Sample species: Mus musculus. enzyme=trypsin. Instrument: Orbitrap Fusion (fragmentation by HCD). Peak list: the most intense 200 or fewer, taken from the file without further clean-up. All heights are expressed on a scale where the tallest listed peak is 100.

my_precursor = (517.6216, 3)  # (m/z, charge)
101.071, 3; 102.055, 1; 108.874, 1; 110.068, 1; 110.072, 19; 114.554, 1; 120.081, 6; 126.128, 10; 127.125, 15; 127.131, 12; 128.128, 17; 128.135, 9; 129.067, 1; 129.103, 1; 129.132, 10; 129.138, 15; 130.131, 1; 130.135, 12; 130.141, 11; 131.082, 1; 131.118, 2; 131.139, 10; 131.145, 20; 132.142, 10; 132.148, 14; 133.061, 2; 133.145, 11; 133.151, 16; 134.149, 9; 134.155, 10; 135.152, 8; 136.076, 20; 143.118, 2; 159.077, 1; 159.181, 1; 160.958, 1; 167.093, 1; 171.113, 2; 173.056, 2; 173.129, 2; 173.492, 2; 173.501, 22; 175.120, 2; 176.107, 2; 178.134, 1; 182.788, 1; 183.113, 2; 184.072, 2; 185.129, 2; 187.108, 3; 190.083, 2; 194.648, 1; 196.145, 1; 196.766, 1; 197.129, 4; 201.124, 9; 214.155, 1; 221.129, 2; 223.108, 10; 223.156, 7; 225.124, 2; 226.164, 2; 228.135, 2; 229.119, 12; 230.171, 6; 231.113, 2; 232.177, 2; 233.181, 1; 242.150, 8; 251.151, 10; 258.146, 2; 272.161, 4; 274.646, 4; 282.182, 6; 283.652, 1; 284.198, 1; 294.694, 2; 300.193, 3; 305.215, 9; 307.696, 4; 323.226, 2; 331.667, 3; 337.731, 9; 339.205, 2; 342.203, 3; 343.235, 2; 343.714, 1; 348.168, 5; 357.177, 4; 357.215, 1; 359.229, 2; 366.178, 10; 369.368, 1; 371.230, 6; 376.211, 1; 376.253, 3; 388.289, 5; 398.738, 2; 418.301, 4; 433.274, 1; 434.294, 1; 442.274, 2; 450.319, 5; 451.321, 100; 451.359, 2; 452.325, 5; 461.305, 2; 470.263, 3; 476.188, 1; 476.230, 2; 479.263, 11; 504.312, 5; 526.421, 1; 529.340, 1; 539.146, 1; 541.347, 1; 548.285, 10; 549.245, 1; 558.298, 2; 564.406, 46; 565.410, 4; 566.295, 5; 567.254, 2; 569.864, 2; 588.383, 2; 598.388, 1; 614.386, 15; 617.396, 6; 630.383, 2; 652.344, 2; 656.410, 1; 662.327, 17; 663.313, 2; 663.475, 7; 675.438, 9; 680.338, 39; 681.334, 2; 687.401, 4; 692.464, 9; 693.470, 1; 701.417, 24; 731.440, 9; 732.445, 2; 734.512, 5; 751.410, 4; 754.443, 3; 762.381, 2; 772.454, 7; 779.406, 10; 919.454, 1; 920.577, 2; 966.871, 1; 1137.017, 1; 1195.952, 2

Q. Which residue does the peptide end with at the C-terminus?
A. Lysine, written K.

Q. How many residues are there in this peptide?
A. It contains 11 residues.

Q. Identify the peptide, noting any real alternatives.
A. HLDLSNVASYK(tmtpro)
Probability: 0.99

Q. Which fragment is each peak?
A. 451.321 y1 | 680.338 b6 | 701.417 y3 | 131.145 tag reporter | 136.076 immonium Y | 110.072 immonium H | 128.128 tag reporter | 662.327 b6-18 | 133.151 tag reporter | 129.138 tag reporter | 614.386 y2 | 127.125 tag reporter | 132.148 tag reporter | 127.131 tag reporter | 130.135 tag reporter | 229.119 int LD | 130.141 tag reporter | 479.263 b4 | 133.145 tag reporter | 131.139 tag reporter | 366.178 b3 | 779.406 b7 | 129.132 tag reporter | 126.128 tag reporter | 132.142 tag reporter | 548.285 b5-18 | 134.155 tag reporter | 251.151 b2 | 128.135 tag reporter | 201.124 int LS | 305.215 intact tag | 134.149 tag reporter | 135.152 tag reporter | 772.454 y4 | 223.156 a2 | 452.325 y1 iso1 | 348.168 b3-18 | 566.295 b5 | 274.646 b5-18^2 | 307.696 y2^2 | 751.410 a7 | 331.667 b6-18^2 | 754.443 y4-18 | 342.203 y3-18^2 | 652.344 a6 | 143.118 int VA-28 | 663.313 b6-17 | 171.113 int VA | 226.164 y1^2 | 183.113 int LS-18 | 173.129 int LS-28 | 762.381 b7-17 | 258.146 int VAS | 159.077 int AS | 131.082 int AS-28 | 130.131 tag reporter | 283.652 b5^2 | 434.294 y1-17

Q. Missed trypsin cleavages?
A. No.

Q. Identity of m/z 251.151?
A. The peak at m/z 251.151 is b2: the first 2 residues (HL), charge 1+.

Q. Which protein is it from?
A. Protein kinase C and casein kinase substrate in neurons protein 2 (Pacsin2, Q9WVE8), residues 254 to 264.

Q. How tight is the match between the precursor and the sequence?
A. Using the theoretical m/z of 517.6214, one obtains an error of +0.3 ppm.